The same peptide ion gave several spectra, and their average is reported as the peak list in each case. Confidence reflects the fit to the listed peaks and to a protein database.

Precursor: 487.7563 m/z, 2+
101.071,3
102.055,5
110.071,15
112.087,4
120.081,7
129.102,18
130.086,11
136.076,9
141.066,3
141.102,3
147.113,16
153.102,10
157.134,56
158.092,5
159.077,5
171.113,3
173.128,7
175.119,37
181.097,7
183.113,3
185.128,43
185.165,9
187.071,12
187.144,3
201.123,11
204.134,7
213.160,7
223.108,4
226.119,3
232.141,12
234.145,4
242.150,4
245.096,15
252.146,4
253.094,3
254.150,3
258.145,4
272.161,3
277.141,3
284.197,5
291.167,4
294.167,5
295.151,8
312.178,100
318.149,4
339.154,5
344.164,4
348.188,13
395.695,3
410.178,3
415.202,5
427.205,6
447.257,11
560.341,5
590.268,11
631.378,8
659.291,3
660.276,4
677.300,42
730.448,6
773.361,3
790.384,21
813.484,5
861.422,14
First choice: LALSYDHR (almost certain, 99%)
Elemental formula: C43H67N13O13
Protein match: Dihydrolipoyllysine-residue succinyltransferase component of 2-oxoglutarate dehydrogenase complex (sucB, P0AFG6)
Residues the ladder does not order: none
Marked peaks: y2 at 312.178 | a2 at 157.134 | b2 at 185.128 | y5 at 677.300 | y1 at 175.119 | y6 at 790.384 | imm. H at 110.071 | y7 at 861.422 | int. LS at 201.123 | y4 at 590.268 | imm. Y at 136.076 | y2-NH3 at 295.151 | int. LS-CO at 173.128 | y3 at 427.205 | y1-NH3 at 158.092 | y5++ at 339.154 | y2-H2O at 294.167 | y5-NH3 at 660.276 | imm. R-NH3 at 112.087 | y3-NH3 at 410.178 | int. LS-H2O at 183.113 | y5-H2O at 659.291 | int. DH at 253.094 | y6-NH3 at 773.361 | y6++ at 395.695 | int. ALS-H2O at 254.150 | int. ALS at 272.161

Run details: The sample was prepared from Escherichia coli. Precursor fragmentation: HCD.